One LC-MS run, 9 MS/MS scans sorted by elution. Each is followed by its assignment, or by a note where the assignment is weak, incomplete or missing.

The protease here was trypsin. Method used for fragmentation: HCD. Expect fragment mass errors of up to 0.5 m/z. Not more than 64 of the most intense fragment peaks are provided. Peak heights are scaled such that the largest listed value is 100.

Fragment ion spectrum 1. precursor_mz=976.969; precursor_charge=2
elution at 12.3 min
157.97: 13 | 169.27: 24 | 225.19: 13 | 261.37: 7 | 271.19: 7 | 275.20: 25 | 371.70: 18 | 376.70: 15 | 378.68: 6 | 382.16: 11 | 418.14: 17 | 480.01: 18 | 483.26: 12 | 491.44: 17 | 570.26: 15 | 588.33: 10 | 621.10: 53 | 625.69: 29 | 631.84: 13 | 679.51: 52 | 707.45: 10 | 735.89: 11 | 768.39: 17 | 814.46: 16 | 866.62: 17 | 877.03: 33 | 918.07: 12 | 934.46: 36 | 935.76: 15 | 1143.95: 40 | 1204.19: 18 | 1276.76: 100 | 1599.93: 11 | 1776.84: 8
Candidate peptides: none found

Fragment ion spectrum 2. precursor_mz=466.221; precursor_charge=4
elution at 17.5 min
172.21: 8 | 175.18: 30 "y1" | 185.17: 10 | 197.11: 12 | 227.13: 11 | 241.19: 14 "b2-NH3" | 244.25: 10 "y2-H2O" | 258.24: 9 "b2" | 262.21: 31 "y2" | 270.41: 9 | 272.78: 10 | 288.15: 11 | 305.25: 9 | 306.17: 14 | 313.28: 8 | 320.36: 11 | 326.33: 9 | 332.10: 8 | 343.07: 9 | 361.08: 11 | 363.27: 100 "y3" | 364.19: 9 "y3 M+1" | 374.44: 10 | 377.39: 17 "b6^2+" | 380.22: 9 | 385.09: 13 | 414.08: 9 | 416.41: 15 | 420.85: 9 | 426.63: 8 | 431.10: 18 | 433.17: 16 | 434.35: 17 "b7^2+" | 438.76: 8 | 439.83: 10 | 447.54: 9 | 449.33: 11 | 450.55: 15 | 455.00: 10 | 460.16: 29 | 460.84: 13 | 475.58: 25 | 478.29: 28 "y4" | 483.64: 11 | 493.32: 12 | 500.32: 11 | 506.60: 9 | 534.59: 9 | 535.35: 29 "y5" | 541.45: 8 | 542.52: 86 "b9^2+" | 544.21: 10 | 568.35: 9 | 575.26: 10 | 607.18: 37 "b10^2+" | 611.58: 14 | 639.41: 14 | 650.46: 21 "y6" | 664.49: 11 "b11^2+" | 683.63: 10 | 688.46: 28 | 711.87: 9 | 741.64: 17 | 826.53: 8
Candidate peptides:
1. TRPLRENTDEN[Deamidated]GDTSR (80%)
2. TRPLREN[Deamidated]TDENGDTSR (10%)

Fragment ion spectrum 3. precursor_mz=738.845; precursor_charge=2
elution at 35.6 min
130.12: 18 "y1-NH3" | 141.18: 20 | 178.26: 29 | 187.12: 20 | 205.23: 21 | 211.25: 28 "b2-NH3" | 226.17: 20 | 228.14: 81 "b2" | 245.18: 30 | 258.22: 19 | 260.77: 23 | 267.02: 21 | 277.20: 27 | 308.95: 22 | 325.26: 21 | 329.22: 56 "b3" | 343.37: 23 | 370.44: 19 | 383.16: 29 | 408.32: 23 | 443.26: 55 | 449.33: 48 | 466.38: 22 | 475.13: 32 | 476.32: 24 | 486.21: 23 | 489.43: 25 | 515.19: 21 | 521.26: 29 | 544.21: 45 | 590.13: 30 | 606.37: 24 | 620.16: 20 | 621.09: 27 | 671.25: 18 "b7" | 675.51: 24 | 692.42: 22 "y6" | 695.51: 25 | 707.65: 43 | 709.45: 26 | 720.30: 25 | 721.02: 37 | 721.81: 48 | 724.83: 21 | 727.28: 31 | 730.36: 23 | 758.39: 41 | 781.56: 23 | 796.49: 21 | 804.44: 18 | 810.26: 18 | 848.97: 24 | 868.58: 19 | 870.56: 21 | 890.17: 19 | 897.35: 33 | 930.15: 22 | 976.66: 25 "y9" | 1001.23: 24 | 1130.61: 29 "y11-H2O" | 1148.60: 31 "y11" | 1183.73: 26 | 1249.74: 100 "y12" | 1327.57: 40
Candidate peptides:
1. VQTGDGINN[Deamidated]DVDTK (30%)

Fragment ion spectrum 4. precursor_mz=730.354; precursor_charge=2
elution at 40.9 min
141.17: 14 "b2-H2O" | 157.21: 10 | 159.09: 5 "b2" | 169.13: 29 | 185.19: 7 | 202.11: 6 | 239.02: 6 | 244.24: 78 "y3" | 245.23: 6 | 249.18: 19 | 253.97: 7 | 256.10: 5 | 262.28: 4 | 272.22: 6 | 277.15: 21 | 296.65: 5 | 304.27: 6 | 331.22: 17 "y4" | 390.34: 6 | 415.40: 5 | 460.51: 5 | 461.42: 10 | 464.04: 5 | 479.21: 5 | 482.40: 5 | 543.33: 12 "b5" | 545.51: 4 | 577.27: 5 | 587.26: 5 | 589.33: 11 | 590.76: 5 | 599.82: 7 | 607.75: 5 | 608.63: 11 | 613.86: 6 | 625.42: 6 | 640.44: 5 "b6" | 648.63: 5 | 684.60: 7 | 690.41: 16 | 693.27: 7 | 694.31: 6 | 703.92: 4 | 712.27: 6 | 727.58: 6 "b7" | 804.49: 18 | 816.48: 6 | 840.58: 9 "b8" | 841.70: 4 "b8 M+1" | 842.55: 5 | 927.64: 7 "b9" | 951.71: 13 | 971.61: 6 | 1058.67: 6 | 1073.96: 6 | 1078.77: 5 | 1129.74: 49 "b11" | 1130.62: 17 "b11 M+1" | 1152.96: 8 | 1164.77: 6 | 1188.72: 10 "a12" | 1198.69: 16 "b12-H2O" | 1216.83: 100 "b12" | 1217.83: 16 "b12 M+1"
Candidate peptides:
1. GTEVRPSLSSDSPAG (99%)
PTMs: none

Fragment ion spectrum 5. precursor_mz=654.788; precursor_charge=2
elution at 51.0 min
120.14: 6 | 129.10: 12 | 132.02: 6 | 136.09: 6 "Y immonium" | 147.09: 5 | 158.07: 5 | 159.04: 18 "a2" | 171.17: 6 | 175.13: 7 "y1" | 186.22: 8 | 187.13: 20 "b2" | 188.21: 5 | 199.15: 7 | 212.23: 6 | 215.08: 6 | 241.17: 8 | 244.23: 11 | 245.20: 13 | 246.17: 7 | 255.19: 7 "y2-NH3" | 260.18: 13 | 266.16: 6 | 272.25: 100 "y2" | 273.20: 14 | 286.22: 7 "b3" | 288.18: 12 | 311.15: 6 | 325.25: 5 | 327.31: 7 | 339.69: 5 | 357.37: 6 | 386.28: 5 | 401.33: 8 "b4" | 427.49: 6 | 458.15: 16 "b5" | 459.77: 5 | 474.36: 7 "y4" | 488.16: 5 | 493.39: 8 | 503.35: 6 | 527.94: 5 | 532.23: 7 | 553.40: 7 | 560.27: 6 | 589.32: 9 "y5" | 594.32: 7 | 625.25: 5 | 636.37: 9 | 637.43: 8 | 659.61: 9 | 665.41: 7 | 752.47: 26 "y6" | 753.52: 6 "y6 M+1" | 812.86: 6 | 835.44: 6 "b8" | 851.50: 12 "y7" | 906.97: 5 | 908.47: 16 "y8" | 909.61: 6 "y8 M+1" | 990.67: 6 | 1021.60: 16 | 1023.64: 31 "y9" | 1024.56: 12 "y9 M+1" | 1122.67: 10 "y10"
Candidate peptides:
1. N[Deamidated]AVDGVYDSDPR (98%)
PTMs: deamidation on N1

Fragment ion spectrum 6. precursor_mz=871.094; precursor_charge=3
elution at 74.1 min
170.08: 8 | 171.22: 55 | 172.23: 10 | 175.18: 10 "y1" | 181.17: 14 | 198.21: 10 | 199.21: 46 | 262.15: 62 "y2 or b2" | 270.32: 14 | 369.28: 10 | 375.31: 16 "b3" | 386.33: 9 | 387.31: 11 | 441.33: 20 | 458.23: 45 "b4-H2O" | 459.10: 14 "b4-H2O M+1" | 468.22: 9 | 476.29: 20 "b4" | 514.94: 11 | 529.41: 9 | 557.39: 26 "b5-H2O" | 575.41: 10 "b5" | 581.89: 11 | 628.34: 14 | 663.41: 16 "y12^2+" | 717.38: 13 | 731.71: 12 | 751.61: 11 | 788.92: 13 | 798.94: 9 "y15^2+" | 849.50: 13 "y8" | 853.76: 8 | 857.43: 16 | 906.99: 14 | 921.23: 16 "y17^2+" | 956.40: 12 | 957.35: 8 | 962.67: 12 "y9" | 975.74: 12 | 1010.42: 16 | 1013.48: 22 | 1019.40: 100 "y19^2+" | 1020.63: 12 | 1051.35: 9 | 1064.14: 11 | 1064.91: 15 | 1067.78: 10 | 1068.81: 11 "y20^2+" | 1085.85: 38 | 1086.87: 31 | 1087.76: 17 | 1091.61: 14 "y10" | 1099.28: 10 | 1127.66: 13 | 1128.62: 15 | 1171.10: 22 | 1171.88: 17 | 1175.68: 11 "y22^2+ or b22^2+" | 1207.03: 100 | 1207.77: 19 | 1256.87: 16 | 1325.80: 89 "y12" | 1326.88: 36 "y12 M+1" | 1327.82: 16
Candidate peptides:
1. NM[Oxidation]ITVPVEN[Deamidated]GTIPHEIVGENSTSR (95%)
PTMs: oxidation on M2 and deamidation on N9

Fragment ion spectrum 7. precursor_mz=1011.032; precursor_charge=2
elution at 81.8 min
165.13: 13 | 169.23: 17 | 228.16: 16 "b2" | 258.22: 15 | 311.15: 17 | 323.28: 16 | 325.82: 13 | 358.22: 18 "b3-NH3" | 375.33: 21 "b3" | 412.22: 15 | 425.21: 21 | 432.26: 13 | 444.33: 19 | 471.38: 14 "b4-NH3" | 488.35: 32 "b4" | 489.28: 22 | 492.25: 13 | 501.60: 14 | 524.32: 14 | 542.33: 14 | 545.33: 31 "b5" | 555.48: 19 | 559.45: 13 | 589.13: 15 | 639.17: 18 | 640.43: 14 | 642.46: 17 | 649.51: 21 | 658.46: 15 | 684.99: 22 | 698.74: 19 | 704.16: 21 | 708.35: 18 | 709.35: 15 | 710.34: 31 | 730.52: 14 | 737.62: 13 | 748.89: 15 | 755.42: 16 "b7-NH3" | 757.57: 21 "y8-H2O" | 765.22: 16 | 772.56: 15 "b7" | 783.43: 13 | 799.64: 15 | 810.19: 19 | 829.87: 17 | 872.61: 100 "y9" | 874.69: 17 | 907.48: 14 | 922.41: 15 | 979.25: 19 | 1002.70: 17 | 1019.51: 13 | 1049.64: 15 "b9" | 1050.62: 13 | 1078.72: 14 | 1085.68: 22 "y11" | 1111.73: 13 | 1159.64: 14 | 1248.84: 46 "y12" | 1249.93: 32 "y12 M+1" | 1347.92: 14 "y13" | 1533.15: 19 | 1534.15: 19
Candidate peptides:
1. LNM[Oxidation]LGQVYNVPNAAASLTK via the M+1 peak (99%)
PTMs: oxidation on M3

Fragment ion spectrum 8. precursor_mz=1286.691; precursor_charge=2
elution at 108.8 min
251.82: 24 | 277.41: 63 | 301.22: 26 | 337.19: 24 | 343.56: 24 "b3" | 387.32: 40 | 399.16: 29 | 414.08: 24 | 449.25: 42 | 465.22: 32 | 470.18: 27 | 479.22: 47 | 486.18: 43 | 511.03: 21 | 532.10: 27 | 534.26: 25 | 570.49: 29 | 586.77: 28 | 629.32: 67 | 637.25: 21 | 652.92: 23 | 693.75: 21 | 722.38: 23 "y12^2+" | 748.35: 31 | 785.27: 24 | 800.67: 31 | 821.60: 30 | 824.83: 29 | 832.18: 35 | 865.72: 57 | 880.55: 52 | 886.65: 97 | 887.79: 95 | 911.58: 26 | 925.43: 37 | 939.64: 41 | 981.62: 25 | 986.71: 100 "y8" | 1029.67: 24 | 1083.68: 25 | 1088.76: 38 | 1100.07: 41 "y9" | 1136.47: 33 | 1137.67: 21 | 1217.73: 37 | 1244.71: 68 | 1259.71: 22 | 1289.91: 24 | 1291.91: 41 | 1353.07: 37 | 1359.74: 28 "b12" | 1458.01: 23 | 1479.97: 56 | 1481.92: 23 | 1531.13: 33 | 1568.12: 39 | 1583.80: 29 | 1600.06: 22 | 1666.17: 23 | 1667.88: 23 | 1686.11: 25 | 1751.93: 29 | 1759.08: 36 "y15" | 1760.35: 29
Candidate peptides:
1. IQTIDEIQSTETLIVLQNPIM[Oxidation]R via the M+1 peak (55%)

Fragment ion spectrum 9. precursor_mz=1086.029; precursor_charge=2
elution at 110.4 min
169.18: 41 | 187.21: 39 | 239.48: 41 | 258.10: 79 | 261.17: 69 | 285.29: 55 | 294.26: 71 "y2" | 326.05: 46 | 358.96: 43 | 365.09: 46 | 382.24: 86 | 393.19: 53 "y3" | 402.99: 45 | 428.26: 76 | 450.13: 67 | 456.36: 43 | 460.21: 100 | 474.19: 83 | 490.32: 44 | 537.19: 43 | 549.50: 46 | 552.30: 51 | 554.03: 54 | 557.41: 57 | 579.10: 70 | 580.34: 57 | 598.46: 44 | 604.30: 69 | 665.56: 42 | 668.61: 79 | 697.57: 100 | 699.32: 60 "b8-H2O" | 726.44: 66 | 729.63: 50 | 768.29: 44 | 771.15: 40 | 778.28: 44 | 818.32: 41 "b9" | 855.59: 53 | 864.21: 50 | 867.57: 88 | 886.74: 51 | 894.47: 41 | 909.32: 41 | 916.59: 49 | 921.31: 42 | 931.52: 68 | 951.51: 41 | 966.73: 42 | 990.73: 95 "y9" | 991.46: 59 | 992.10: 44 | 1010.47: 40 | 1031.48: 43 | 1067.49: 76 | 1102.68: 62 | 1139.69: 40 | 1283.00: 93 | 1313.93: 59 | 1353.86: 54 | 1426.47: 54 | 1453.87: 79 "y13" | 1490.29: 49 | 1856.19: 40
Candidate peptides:
1. DSIGDASATFSQPGLSGWVFK via the M+1 peak (60%)